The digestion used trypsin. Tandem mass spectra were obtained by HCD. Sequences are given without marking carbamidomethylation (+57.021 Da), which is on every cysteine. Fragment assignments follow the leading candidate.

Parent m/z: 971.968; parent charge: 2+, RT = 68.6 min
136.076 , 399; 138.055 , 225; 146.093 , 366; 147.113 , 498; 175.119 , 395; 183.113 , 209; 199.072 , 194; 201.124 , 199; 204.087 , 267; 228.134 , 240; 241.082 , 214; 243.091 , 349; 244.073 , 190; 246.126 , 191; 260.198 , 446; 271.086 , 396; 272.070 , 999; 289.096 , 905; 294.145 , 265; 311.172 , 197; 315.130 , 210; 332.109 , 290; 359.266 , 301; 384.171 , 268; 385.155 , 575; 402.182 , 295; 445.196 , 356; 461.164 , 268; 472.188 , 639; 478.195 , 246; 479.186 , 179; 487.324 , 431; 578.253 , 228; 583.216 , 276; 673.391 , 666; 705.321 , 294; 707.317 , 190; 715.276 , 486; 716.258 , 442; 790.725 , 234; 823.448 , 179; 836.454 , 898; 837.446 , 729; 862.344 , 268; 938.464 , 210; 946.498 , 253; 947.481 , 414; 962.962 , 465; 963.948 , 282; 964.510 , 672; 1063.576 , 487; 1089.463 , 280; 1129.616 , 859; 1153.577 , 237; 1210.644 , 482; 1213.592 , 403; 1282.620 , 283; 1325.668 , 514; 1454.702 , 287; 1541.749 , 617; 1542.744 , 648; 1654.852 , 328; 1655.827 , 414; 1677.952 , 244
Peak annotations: [(147.113, "y1"), (260.198, "y2"), (359.266, "y3"), (487.324, "y4"), (673.391, "y6"), (836.454, "y7"), (964.510, "y8"), (1063.576, "y9"), (1210.644, "y10"), (1325.668, "y11"), (1454.702, "y12"), (1541.749, "y13"), (1654.852, "y14"), (289.096, "b2"), (402.182, "b3"), (946.498, "y8-H2O"), (947.481, "y8-NH3"), (271.086, "b2-H2O"), (272.070, "b2-NH3"), (384.171, "b3-H2O"), (385.155, "b3-NH3"), (472.188, "b4-NH3"), (715.276, "b6-H2O"), (716.258, "b6-NH3"), (862.344, "b7-H2O"), (1089.463, "b9-H2O"), (962.962, "parent-H2O²⁺"), (183.113, "LS-H2O internal"), (201.124, "LS internal"), (228.134, "VQ internal"), (315.130, "GEQ internal"), (332.109, "SED internal"), (445.196, "LSED internal"), (478.195, "QYGE internal"), (136.076, "immonium Y"), (1542.744, "y13 M+1")]
Top hit: QCLSEDFVQYGEQVLK (99%)
Bonds covered: 13 of 15
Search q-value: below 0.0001
Neutral mass: 1941.921 Da
Order taken from the database: Q1-C2, G11-E12